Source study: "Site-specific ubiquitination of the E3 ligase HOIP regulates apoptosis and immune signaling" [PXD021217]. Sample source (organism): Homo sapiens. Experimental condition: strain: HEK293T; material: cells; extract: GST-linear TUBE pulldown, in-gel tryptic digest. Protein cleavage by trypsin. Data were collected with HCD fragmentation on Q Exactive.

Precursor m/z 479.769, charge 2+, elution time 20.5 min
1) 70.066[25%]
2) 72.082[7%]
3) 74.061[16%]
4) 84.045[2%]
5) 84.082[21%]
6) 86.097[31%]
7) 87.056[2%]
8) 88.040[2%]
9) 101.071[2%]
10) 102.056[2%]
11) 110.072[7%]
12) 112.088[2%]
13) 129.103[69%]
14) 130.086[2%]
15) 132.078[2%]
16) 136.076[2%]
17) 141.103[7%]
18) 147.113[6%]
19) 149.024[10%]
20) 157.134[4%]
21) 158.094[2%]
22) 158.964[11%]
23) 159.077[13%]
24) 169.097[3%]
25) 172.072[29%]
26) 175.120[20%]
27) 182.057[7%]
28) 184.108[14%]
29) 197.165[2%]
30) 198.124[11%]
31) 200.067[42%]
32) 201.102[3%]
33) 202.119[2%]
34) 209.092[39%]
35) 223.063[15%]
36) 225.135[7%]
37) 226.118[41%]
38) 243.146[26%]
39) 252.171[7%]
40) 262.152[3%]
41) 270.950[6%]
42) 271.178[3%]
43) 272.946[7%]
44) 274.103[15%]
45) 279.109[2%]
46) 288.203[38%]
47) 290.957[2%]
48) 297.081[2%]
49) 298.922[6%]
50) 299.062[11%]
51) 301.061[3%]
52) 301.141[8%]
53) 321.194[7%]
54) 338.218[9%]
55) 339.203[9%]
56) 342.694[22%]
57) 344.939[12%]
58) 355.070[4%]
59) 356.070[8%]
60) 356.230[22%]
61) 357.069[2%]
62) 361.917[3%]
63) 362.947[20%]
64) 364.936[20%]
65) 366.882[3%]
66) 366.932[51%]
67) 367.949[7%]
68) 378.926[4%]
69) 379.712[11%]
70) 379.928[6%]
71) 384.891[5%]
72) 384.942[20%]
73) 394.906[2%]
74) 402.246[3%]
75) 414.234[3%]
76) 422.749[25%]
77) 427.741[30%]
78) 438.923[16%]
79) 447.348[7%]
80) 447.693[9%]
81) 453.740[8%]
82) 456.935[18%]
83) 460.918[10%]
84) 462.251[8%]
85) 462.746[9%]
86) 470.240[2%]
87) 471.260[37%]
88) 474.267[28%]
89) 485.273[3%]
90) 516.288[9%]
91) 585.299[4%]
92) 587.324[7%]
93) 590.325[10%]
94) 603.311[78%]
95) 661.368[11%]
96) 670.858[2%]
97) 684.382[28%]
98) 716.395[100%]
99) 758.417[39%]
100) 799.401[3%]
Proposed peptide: NKLEGEIR
Est. probability: 0.90
Alternatives: n/a
Neutral mass: 957.523 Da
Identified fragments:
175.120 y1
288.203 y2
474.267 y4
603.311 y5
716.395 y6
422.749 y7^2
243.146 b2
356.230 b3
485.273 b4
158.094 y1-NH3
271.178 y2-NH3
585.299 y5-H2O
414.234 y7-NH3^2
225.135 b2-H2O
226.118 b2-NH3
338.218 b3-H2O
339.203 b3-NH3
87.056 a1
471.260 prec-NH3^2
84.045 immonium E-H2O
84.082 immonium K-NH3
86.097 immonium L/I
102.056 immonium E
112.088 immonium R-NH3